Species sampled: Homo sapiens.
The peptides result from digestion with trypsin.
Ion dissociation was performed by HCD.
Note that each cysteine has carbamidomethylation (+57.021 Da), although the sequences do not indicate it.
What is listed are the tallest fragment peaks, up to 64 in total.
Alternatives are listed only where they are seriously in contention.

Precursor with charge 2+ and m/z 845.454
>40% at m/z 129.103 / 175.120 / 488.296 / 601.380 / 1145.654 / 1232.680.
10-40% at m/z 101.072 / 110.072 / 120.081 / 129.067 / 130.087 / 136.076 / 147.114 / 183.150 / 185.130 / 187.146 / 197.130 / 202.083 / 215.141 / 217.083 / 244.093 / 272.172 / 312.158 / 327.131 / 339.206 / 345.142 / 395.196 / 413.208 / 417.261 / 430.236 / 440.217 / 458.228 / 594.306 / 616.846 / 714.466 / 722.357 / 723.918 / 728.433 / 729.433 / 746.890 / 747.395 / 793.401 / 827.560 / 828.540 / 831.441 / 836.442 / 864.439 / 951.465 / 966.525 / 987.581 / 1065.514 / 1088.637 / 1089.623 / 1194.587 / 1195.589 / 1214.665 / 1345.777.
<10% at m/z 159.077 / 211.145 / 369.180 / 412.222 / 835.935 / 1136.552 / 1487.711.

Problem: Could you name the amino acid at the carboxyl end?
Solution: R = arginine.

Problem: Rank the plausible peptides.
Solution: AGDTLSGTCLLIANKR (high)

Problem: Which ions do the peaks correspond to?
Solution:
175.120: y1
417.261: y3
488.296: y4
601.380: y5
714.466: y6
827.560: y7
987.581: y8
1088.637: y9
1145.654: y10
1232.680: y11
616.846: y11++
1345.777: y12
723.918: y13++
129.067: b2
244.093: b3
345.142: b4
458.228: b5
1214.665: y11-H2O
327.131: b4-H2O
440.217: b5-H2O
101.072: a2
836.442: precursor-H2O++
159.077: internal GT
185.130: internal IA
187.146: internal TL-CO
197.130: internal TL-H2O
215.141: internal TL
217.083: internal DT

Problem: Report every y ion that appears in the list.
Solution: y1, y3, y4, y5, y6, y7, y8, y9, y10, y11, y12 and y13.

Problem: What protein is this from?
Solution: Histone-arginine methyltransferase CARM1 (CARM1, Q86X55), residues 430 to 445.

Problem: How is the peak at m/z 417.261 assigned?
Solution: mz=417.261; ion=y3; description=the last 3 residues (NKR), charge 1+